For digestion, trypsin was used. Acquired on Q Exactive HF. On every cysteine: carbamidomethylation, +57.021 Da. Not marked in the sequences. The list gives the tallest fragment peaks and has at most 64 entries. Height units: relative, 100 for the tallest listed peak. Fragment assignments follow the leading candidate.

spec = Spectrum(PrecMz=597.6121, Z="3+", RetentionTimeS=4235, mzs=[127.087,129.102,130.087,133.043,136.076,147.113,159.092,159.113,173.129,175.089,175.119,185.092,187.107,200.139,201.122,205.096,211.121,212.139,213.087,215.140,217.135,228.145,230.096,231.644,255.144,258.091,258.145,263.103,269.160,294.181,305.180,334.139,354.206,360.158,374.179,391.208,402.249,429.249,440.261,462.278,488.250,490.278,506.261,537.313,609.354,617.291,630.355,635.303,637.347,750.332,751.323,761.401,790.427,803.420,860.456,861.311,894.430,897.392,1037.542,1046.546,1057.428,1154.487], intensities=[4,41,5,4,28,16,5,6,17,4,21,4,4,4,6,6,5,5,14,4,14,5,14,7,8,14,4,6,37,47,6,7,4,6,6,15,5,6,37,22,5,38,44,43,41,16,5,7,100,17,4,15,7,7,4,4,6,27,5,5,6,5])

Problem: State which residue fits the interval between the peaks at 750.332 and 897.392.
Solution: Gap 147.060: phenylalanine (F), residue mass 147.068.

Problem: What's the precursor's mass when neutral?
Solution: That works out to 1789.814 Da: (m/z − 1.00728) × 3.

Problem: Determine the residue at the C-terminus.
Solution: Lysine [K].

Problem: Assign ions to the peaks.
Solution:
147.113	y_1 +K
294.181	y_2 +F
506.261	y_4 +PD
635.303	y_5 +E
750.332	y_6 +D
897.392	y_7 +F
1057.428	y_8 +C
1154.487	y_9 +P
228.145	b_2 +AR
391.208	b_3 +Y
490.278	b_4 +V
637.347	b_5 +F
894.430	b_7 +PC
129.102	y_1-18
130.087	y_1-17
488.250	y_4-18
617.291	y_5-18
211.121	b_2-17
374.179	b_3-17
609.354	a_5
185.092	internal-PD-28
213.087	internal-PD
230.096	internal-PC-28
258.091	internal-PC
263.103	internal-FD
133.043	imm(C(cam))
136.076	imm(Y)

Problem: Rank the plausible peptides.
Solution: ARYVFPCFDEPDFK
Certainty: 0.99

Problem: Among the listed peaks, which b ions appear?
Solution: b2, b3, b4, b5 and b7.